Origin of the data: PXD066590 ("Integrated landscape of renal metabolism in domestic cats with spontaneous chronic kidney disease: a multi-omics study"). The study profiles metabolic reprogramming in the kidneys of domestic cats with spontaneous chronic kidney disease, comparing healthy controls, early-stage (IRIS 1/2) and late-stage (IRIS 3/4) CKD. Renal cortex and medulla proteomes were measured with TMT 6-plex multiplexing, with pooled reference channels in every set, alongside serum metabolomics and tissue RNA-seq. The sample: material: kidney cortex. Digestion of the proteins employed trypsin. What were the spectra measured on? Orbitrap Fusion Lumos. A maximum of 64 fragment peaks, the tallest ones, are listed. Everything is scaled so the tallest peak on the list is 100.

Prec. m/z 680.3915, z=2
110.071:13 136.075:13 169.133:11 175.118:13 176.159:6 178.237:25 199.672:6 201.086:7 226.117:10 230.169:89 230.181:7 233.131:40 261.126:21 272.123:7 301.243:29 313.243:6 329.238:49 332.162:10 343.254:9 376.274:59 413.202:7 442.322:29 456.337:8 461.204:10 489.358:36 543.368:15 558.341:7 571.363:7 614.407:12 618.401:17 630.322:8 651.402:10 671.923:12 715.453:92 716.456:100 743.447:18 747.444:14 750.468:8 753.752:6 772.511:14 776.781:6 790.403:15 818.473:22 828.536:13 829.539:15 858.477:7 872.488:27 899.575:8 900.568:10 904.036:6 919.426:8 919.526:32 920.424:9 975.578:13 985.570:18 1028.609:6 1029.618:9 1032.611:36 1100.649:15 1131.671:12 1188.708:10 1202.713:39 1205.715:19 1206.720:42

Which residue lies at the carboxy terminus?
Lysine (K).

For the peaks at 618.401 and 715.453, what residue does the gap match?
For a gap of 97.052, the match is proline (P), with residue mass 97.053.

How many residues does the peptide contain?
Residues: 10.

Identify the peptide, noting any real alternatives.
M(ox)IAEALPELK(tmt) (prob. 99%)

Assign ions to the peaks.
{"y1": 376.274, "y2": 489.358, "y3": 618.401, "y4": 715.453, "y5": 828.536, "y6": 899.575, "y7": 1028.609, "b2": 261.126, "b3": 332.162, "b4": 461.204, "a2": 233.131, "internal AEA": 272.123, "intact tag": 230.169}